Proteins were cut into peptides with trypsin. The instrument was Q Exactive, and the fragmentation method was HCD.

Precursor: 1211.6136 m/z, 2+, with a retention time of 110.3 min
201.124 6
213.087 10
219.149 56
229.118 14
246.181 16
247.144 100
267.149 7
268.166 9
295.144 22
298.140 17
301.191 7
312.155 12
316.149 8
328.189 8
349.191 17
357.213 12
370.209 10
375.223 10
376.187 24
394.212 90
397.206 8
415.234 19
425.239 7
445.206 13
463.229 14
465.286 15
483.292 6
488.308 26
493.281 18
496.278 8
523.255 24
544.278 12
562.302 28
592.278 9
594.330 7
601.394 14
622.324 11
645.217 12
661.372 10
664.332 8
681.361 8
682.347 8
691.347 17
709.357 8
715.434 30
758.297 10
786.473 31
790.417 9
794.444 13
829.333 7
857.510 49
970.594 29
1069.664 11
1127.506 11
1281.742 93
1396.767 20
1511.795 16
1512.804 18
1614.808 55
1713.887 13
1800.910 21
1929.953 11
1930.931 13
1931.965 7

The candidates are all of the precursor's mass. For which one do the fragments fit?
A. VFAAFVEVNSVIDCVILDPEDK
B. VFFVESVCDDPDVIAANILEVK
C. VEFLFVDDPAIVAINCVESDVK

It is B, VFFVESVCDDPDVIAANILEVK. Matched b and y ions by option: 1 for A, 21 for B and 3 for C.

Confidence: 0.99
Peak annotations:
y2 246.181
y3 375.223
y4 488.308
y5 601.394
y6 715.434
y7 786.473
y8 857.510
y9 970.594
y10 1069.664
y12 1281.742
y13 1396.767
y14 1511.795
y15 1614.808
y16 1713.887
y17 1800.910
y18 1929.953
b2 247.144
b3 394.212
b4 493.281
b5 622.324
b6 709.357
y3-H2O 357.213
b6-H2O 691.347
b7-H2O 790.417
a2 219.149
a4 465.286
a5 594.330
a6 681.361
internal-VE-CO 201.124
internal-DP 213.087
internal-VE 229.118
internal-FF-CO 267.149
internal-FF 295.144
internal-VES-H2O 298.140
internal-PDV 312.155
internal-VES 316.149
internal-DVI 328.189
internal-IAAN 370.209
internal-FVE 376.187
internal-PDVI 425.239
internal-PDVIA 496.278
internal-FFVE 523.255
y14 isotope 1512.804